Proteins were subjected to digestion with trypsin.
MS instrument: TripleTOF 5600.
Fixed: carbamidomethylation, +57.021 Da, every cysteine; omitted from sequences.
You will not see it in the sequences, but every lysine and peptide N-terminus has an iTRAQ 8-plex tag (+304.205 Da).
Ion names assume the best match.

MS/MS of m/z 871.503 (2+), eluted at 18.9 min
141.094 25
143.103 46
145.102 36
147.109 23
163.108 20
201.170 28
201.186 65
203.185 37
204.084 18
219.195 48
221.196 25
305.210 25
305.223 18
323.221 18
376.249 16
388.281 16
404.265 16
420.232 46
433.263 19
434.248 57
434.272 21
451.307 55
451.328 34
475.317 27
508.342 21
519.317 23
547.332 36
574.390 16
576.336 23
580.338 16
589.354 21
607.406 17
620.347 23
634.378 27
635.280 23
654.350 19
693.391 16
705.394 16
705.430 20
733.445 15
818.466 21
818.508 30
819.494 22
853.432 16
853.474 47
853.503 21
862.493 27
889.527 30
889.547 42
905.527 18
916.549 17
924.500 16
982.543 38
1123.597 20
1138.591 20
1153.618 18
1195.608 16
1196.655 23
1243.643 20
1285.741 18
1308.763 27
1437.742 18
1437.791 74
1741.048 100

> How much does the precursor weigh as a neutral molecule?
1740.991 Da, which is the difference m/z − 1.00728 multiplied by 2.

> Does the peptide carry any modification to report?
Nope.

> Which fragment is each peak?
434.25: b1, 853.47: y5, 547.33: b2, 818.51: b5, 889.53: b6, 1308.76: y10, 634.38: b3, 862.49: p-H2O++, 305.21: intact tag, 924.50: y6

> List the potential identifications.
EISALAPSSMK, probability 95%

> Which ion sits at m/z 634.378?
Peak at m/z 634.378, assigned b3: the first 3 residues (EIS), charge 1+.

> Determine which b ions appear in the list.
b1, b2, b3, b5 and b6.

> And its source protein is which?
Actin (Ahy_B09g095736, A0A444XH54), residues 318 to 328 (not unique: other genes encoding it, 9).